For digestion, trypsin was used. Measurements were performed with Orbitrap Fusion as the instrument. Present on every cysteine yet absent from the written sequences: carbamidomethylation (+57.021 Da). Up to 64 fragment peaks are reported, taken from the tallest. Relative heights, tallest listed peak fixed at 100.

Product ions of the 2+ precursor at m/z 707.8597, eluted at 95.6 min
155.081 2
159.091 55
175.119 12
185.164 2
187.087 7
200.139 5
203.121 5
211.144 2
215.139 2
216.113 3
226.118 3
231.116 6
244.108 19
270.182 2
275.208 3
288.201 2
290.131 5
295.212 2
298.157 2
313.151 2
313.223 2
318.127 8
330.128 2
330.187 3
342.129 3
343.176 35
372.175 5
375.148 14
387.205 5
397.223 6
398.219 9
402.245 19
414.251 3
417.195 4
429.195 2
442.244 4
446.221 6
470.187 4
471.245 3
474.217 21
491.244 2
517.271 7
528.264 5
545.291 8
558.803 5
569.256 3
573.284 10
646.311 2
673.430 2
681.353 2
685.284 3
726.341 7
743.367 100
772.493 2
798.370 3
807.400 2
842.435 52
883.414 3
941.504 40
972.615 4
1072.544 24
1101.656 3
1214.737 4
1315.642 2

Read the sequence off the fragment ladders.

The neutral mass calculated from the precursor m/z 707.8597 and charge 2+ is 1413.705 Da.

y ladder from the C-terminus, baseline water + proton = 19.018:
y1 175.119: +156.101 = R
y3 402.245: +227.126 = a gap, perhaps A + R, or L/I + N, or Q + V
y4 517.271: +115.026 = D
y5 646.311: +129.040 = E
y6 743.367: +97.056 = P
y7 842.435: +99.068 = V
y8 941.504: +99.069 = V
y9 1072.544: +131.040 = M
y11 1315.642: +243.098 = a gap, perhaps D + Q, or E + N, or G + W
Last y ion to MH+: 99.07 = V

b series, N-terminal residue first, counted from a proton (1.007):
b? 343.176: +342.169 = a gap, perhaps R + W
b? 474.217: +131.041 = M
b? 573.284: +99.067 = V

The steps fix V<gap 243.098>MVVPED<gap 227.126>R, where a mass stands for residues that they leave open.

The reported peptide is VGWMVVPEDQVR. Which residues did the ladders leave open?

243.098 = GW (calculated 243.101)
227.126 = QV (calculated 227.127)
The peptide's calculated mass is 1413.707 Da.

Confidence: very strong
Interpreted peaks: 159.091 (W immonium), 175.119 (y1), 203.121 (internal MV-28), 216.113 (internal GW-28), 231.116 (internal MV), 244.108 (internal GW), 290.131 (internal WM-28), 318.127 (internal WM), 330.187 (internal MVV), 342.129 (internal PED), 343.176 (b3), 375.148 (internal GWM), 402.245 (y3), 417.195 (internal WMV), 446.221 (a4), 470.187 (internal PEDQ), 474.217 (b4), 517.271 (y4), 528.264 (y9-17^2), 545.291 (a5), 569.256 (internal PEDQV), 573.284 (b5), 646.311 (y5), 726.341 (y6-17), 743.367 (y6), 842.435 (y7), 941.504 (y8), 1072.544 (y9), 1315.642 (y11)
Further peaks fit a co-eluting peptide: AKLESLVGDLIKK (2+, m/z 707.44): 200.139 (b2), 275.208 (y2), 313.223 (b3), 772.493 (y7), 1101.656 (y10), 1214.737 (y11)